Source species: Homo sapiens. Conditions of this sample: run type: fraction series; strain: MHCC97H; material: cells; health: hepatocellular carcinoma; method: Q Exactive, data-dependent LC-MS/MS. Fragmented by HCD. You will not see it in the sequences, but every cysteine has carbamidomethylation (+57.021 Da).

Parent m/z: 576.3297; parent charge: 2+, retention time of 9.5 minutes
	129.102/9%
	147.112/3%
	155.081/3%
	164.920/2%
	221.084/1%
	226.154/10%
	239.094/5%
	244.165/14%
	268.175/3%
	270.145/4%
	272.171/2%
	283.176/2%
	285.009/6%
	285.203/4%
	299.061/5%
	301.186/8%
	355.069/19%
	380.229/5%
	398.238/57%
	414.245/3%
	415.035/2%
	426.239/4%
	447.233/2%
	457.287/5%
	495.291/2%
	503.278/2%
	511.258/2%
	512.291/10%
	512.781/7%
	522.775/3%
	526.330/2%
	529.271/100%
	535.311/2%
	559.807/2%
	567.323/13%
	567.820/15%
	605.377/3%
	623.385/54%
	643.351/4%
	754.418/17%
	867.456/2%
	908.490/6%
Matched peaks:
147.112  y1
244.165  y2
301.186  y3
398.238  y4
526.330  y5
623.385  y6
867.456  y8
285.203  b2
414.245  b3
529.271  b4
754.418  b6
426.239  b7²⁺
908.490  b8
503.278  b9²⁺
129.102  y1-H2O
226.154  y2-H2O
283.176  y3-H2O
380.229  y4-H2O
268.175  b2-NH3
511.258  b4-H2O
567.323  p-H2O²⁺
567.820  p-NH3²⁺
155.081  PG internal
Top candidate: KREDPKPGPK (99%)
Theoretical neutral mass: 1150.6459 Da
Precursor error: -0.9 ppm
Share of listed intensity explained: 80%
Protein match: Protein PRRC2C (PRRC2C, Q9Y520)
Position in protein: 1628-1637
Protein's organism: Homo sapiens
Observed mass: 1150.645 Da